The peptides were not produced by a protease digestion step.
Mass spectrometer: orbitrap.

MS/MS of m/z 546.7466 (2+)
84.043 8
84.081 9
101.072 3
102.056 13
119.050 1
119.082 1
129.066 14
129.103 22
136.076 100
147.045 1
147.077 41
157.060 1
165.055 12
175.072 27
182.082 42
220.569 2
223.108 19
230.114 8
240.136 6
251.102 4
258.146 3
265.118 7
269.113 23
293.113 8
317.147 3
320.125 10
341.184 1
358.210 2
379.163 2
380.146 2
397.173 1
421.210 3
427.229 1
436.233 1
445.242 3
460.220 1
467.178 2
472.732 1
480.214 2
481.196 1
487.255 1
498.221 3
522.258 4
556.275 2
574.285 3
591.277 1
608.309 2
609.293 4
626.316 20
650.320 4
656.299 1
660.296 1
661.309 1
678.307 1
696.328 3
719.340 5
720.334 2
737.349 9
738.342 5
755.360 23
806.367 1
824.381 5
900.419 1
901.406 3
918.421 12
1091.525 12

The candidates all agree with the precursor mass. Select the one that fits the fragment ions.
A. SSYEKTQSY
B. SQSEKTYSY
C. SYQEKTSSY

A, peptide SSYEKTQSY. Matched b and y ions: 11 for A, 4 for B and 6 for C.

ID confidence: 99%
Annotation: y1+ 182.08, y2+ 269.11, y3+ 397.17, y4+ 498.22, y5+ 626.32, y6+ 755.36, y7+ 918.42, b2+ 175.07, b4+ 467.18, b6+ 696.33, b7+ 824.38, y2-H2O+ 251.10, y3-H2O+ 379.16, y3-NH3+ 380.15, y4-H2O+ 480.21, y4-NH3+ 481.20, y5-H2O+ 608.31, y5-NH3+ 609.29, y6-H2O+ 737.35, y7-H2O+ 900.42, b2-H2O+ 157.06, b3-H2O+ 320.13, b6-H2O+ 678.31, b7-H2O+ 806.37, a2+ 147.08, int TQ 230.11, int EK-H2O 240.14, int EK 258.15, int YE-CO 265.12, int YE 293.11, int TQS 317.15, int KTQ 358.21, int YEK 421.21, int KTQS 445.24, int EKTQ 487.26, int YEKT 522.26, Imm-E-H2O 84.04, Imm-K-NH3 84.08, Imm-Q 101.07, Imm-E 102.06, Imm-Y 136.08